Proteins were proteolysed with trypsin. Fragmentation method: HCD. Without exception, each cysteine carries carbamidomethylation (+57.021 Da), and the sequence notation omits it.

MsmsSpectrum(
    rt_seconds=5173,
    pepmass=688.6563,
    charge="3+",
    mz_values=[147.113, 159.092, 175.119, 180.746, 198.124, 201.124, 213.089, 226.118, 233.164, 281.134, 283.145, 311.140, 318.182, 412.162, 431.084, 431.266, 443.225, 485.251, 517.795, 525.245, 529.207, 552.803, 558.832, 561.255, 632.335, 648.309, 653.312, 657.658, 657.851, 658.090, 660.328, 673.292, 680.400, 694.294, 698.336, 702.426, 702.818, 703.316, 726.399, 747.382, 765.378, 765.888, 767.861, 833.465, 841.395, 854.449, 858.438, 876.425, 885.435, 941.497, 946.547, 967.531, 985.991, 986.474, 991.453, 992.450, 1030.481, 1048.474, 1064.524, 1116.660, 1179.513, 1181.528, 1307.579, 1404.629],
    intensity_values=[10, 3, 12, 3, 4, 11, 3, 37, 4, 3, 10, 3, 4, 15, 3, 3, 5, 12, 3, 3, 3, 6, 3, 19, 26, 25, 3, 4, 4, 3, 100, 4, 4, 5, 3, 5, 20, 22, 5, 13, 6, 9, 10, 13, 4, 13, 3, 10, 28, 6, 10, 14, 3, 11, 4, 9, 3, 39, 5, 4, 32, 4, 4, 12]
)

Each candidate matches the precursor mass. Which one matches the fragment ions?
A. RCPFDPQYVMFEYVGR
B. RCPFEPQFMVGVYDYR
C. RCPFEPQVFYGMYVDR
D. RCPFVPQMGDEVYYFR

Choose D, RCPFVPQMGDEVYYFR.

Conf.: 99%
Peak assignments: 660.33 b5; 1048.47 y8; 226.12 internal PQ; 1179.51 y9; 885.44 b7; 632.34 a5; 648.31 y4; 703.32 y11²⁺ isotope; 702.82 y11²⁺; 561.26 b4; 747.38 y5; 485.25 y3; 175.12 y1; 1404.63 y11; 876.43 y6; 283.15 internal YF-CO; 443.23 b7²⁺; 198.12 internal PQ-CO; 1307.58 y10; 991.45 y7; 529.21 internal PQMGD; 311.14 internal YF; 281.13 b4²⁺